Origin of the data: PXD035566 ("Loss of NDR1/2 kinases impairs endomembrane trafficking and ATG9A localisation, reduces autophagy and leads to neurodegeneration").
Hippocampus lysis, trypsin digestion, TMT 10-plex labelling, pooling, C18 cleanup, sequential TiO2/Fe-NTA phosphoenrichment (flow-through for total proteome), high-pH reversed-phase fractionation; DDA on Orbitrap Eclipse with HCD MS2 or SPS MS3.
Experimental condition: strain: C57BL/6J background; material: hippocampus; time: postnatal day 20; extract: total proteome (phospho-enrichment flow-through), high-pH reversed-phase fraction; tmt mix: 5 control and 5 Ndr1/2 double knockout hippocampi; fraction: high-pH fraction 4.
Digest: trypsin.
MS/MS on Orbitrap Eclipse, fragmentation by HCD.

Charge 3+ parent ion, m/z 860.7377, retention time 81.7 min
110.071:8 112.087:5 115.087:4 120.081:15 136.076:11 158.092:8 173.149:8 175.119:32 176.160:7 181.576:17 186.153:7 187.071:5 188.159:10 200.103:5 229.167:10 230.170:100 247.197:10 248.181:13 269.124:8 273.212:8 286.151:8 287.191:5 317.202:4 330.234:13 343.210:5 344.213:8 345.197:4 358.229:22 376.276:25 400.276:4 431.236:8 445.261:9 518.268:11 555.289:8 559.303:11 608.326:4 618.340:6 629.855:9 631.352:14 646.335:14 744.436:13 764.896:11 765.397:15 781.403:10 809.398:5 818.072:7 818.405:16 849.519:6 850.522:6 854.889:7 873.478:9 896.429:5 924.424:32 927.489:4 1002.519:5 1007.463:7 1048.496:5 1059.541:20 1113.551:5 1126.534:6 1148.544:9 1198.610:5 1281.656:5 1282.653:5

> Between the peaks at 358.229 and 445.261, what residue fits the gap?
Subtraction gives 87.032, which matches the residue mass of serine (S) (87.032).

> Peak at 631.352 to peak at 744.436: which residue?
Difference 113.084, in line with leucine or isoleucine (L/I) (residue mass 113.084).

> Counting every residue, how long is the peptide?
The peptide has 20 residues.

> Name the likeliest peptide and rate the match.
[TMT6plex]-QSNSYDM[Oxidation]FM[Oxidation]RGEEILSGAQR (confidence 99%)

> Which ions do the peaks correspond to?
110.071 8 ?
112.087 5 immonium R-NH3
115.087 4 ?
120.081 15 immonium F
136.076 11 immonium Y
158.092 8 y1-NH3
173.149 8 ?
175.119 32 y1
176.160 7 ?
181.576 17 ?
186.153 7 ?
187.071 5 ?
188.159 10 ?
200.103 5 ?
229.167 10 ?
230.170 100 cleaved tag
247.197 10 ?
248.181 13 ?
269.124 8 ?
273.212 8 ?
286.151 8 y2-NH3
287.191 5 ?
317.202 4 ?
330.234 13 a1
343.210 5 ?
344.213 8 ?
345.197 4 ?
358.229 22 b1
376.276 25 ?
400.276 4 ?
431.236 8 y4
445.261 9 b2
518.268 11 y5
555.289 8 ?
559.303 11 b3
608.326 4 y11++
618.340 6 a4
629.855 9 ?
631.352 14 y6
646.335 14 b4
744.436 13 y7
764.896 11 ?
765.397 15 ?
781.403 10 a5
809.398 5 b5
818.072 7 ?
818.405 16 ?
849.519 6 ?
850.522 6 ?
854.889 7 ?
873.478 9 y8
896.429 5 a6
924.424 32 b6
927.489 4 ?
1002.519 5 y9
1007.463 7 b7-CH4SO
1048.496 5 ?
1059.541 20 y10
1113.551 5 ?
1126.534 6 ?
1148.544 9 ?
1198.610 5 y11-NH3
1281.656 5 ?
1282.653 5 ?

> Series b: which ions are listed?
b1, b2, b3, b4, b5 and b6.

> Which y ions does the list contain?
y1, y4, y5, y6, y7, y8, y9, y10 and y11.

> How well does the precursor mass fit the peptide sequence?
Calculated m/z 860.7389 implies an error of -1.3 ppm.